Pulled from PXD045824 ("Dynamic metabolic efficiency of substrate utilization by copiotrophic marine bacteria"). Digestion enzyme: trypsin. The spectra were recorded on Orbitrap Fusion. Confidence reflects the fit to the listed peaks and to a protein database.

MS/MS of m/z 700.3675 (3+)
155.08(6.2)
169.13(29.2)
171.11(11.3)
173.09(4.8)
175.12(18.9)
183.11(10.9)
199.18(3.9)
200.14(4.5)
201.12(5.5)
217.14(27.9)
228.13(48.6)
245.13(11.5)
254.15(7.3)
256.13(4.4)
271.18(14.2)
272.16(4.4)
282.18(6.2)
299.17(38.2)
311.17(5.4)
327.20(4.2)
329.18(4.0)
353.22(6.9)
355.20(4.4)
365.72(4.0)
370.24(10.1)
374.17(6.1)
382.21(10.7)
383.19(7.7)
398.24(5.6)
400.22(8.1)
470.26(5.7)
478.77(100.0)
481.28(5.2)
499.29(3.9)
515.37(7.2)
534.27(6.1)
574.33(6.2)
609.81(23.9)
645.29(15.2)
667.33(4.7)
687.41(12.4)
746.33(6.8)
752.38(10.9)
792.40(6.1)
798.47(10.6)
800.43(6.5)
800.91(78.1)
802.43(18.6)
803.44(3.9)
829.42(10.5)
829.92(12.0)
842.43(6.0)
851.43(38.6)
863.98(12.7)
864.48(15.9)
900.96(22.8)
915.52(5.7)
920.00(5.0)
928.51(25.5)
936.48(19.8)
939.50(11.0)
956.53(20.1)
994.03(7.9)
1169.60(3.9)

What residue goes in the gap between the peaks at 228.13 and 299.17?
The gap equals 71.04 and corresponds to alanine (A), which has a residue mass of 71.04.

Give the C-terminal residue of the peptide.
R = arginine.

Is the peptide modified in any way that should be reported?
No modifications to list.

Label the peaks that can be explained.
mz,ion
175.12,y(1) +R
574.33,y(6)
365.72,y(7)^2 +R
956.53,y(9) +PE
478.77,y(9)^2
609.81,y(11)^2 +FD
667.33,y(12)^2 +D
752.38,y(14)^2 +GL
800.91,y(15)^2 +P
851.43,y(16)^2 +T
900.96,y(17)^2 +V
936.48,y(18)^2 +A
228.13,b(3) +AGV
299.17,b(4) +A
398.24,b(5) +V
499.29,b(6) +T
271.18,y(2)-17
939.50,y(9)-17
470.26,y(9)-17^2
792.40,y(15)-17^2
481.28,b(6)-18
200.14,a(3)
370.24,a(5)
155.08,internal-PG
171.11,internal-VA
183.11,internal-VT-18
201.12,internal-VT
256.13,internal-TPG
327.20,internal-GVAV
355.20,internal-VTPG
383.19,internal-PGLD
645.29,internal-PGLDFD

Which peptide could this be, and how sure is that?
1. AGVAVTPGLDFDPERGAGTLR: almost certain
Likely co-fragmented peptide: LMEMGGRPVTLLDGDIVRK (3+, m/z 700.72): b(2) 245.13, b(3) 374.17, y(4) 515.37, y(6) 687.41, y(8) 915.52